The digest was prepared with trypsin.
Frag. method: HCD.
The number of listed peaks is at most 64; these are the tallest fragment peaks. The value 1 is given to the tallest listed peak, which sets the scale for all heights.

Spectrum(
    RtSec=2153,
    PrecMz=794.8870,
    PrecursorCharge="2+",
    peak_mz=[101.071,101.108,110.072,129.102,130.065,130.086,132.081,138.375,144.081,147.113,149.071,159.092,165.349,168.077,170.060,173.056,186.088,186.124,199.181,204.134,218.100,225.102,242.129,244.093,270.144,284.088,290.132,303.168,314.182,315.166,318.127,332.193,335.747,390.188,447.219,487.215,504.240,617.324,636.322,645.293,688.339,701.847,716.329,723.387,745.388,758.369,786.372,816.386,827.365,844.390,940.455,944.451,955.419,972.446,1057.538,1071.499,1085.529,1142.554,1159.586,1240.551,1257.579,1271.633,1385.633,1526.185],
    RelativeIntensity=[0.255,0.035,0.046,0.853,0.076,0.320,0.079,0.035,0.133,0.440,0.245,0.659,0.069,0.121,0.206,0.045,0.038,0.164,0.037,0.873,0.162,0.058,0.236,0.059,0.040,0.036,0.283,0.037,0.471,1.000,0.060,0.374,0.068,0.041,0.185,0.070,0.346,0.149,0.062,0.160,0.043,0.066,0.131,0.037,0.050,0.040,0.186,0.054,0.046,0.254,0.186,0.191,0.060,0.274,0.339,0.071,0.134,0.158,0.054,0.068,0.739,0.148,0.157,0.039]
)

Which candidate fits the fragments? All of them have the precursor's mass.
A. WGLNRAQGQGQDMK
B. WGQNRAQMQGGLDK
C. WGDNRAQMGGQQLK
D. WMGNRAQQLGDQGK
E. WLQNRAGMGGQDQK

D, peptide WMGNRAQQLGDQGK.

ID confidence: firm
Annotated peaks: {"imm(Q)": 101.07, "imm(K)": 101.11, "y1-18": 129.10, "y1-17": 130.09, "y1": 147.11, "imm(W)": 159.09, "int. GD": 173.06, "int. QG": 186.09, "y2-18": 186.12, "y2": 204.13, "int. DQ": 244.09, "a2": 290.13, "y3-18": 314.18, "y3-17": 315.17, "b2": 318.13, "y3": 332.19, "y4": 447.22, "y5-17": 487.22, "y5": 504.24, "y6": 617.32, "y12(2+)": 636.32, "b5": 645.29, "a6": 688.34, "y13(2+)": 701.85, "b6": 716.33, "y7": 745.39, "parent-17(2+)": 786.37, "b7-17": 827.37, "b7": 844.39, "a8": 944.45, "b8-17": 955.42, "b8": 972.45, "a9": 1057.54, "b9": 1085.53, "b10": 1142.55, "b11-17": 1240.55, "b11": 1257.58, "y12": 1271.63, "b12": 1385.63}